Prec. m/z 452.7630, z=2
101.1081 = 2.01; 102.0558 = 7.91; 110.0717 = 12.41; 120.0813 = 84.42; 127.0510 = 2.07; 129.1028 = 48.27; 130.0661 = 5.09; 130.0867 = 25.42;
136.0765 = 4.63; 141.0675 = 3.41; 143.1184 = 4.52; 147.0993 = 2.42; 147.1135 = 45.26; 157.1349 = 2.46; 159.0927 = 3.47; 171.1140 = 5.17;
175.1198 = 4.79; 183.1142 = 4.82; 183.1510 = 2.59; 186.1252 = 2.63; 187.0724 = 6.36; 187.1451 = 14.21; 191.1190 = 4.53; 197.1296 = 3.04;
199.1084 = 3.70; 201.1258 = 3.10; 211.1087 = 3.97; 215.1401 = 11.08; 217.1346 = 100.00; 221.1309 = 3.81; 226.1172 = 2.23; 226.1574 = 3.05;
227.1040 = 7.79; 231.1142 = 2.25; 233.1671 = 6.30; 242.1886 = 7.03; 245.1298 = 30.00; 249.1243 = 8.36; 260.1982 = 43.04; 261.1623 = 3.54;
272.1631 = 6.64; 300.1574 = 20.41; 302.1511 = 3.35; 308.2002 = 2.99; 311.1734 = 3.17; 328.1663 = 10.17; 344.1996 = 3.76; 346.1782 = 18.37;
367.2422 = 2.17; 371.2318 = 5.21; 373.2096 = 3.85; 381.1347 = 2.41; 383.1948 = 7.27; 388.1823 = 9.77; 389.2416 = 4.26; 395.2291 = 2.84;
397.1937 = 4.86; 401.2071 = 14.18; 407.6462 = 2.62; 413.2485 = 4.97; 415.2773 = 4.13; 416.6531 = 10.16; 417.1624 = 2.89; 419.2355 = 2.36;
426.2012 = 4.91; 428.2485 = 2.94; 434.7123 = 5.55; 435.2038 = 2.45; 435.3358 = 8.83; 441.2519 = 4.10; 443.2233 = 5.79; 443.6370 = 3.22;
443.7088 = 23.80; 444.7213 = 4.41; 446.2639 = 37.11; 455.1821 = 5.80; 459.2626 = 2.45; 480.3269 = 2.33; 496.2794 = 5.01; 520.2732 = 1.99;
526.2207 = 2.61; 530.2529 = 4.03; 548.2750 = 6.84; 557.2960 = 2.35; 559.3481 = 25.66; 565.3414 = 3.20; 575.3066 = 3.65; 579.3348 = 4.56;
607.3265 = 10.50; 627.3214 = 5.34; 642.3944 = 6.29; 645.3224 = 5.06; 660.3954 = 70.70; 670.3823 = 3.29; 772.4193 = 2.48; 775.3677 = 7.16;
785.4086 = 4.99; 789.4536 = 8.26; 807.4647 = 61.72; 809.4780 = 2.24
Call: PFTIGELK [0.99]
PTMs: none | Calculated monoisotopic mass: 903.5066 Da | Precursor mass error: +5.4 ppm | Matched intensity: 72% | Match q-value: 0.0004 | Protein match: Glycerol-3-phosphate dehydrogenase, mitochondrial (GUT2, P32191) | Taxon: Saccharomyces cerevisiae | Observed mass: 903.511 Da
Assigned peaks:
- 101.1081: imm. K
- 102.0558: imm. E
- 120.0813: imm. F
- 129.1028: y1-H2O
- 130.0867: y1-NH3
- 143.1184: internal-IG-CO
- 147.1135: y1
- 171.1140: internal-IG
- 187.0724: internal-GE
- 187.1451: internal-TI-CO
- 197.1296: internal-TI-H2O
- 215.1401: internal-TI
- 217.1346: a2
- 221.1309: internal-FT-CO
- 231.1142: internal-FT-H2O
- 242.1886: y2-H2O
- 245.1298: b2
- 249.1243: internal-FT
- 260.1982: y2
- 272.1631: internal-TIG
- 300.1574: internal-IGE
- 328.1663: b3-H2O
- 346.1782: b3
- 371.2318: y3-H2O
- 389.2416: y3
- 395.2291: y7-H2O++
- 401.2071: internal-TIGE
- 428.2485: y4-H2O
- 441.2519: b4-H2O
- 446.2639: y4
- 459.2626: b4
- 559.3481: y5
- 627.3214: b6-H2O
- 645.3224: b6
- 660.3954: y6
- 789.4536: y7-H2O
- 807.4647: y7

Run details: Taxonomy: Saccharomyces cerevisiae. The sample: material: mitochondria; genotype: fmp40 deletion; method: Orbitrap Exploris 480, DDA positive mode. Proteins were cut into peptides with trypsin. Ions fragmented via HCD.